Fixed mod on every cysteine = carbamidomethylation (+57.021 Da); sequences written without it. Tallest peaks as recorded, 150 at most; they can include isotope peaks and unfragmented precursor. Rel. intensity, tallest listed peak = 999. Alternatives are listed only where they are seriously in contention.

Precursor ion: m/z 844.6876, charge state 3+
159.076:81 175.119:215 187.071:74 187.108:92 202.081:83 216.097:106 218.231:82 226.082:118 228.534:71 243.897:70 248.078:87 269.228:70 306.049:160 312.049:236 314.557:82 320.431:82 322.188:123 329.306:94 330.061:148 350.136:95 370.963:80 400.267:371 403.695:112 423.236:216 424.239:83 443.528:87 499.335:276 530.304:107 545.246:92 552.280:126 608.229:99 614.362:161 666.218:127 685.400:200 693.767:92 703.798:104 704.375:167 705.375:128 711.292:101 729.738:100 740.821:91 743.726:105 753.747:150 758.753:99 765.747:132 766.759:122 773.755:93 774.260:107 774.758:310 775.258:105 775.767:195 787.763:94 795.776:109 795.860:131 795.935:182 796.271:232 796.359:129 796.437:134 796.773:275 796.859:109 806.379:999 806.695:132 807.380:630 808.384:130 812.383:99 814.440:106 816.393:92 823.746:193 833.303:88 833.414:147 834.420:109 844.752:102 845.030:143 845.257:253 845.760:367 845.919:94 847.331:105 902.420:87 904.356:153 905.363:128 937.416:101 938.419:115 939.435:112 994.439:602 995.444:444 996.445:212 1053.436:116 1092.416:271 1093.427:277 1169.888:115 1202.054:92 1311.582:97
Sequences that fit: {"FKQSNVEYSNNEGMGS[+79.9663]QETFR": 0.99}
Formula: C103H155N30O41PS | Mass error: -0.6 ppm | Matched intensity: 41% | Bond coverage: 10 of 20 | Precursor neutral mass: 2531.041 Da | Stretches of unproven order: F1-V6, Y8-N11, G13-M14, S16-Q17
What each peak is:
175.119 y1
322.188 y2
423.236 y3
552.280 y4
847.331 y6
904.356 y7
1092.416 y9
704.375 b6
833.414 b7
1311.582 b11
806.379 y7-H3PO4
403.695 y7-H3PO4^2+
937.416 y8-H3PO4
994.439 y9-H3PO4
816.393 b7-NH3
740.821 b13-NH3^2+
424.239 y3 isotope
705.375 b6 isotope
807.380 y7-H3PO4 isotope
808.384 y7-H3PO4 2nd isotope
834.420 b7 isotope
905.363 y7 isotope
938.419 y8-H3PO4 isotope
939.435 y8-H3PO4 2nd isotope
995.444 y9-H3PO4 isotope
996.445 y9-H3PO4 2nd isotope
1093.427 y9 isotope

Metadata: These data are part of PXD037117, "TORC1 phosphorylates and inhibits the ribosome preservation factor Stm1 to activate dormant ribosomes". The study's record names Saccharomyces cerevisiae and Homo sapiens. The sample: extract: phosphopeptides (Fe(III)-IMAC enrichment). Spectrometer: Orbitrap Fusion Lumos.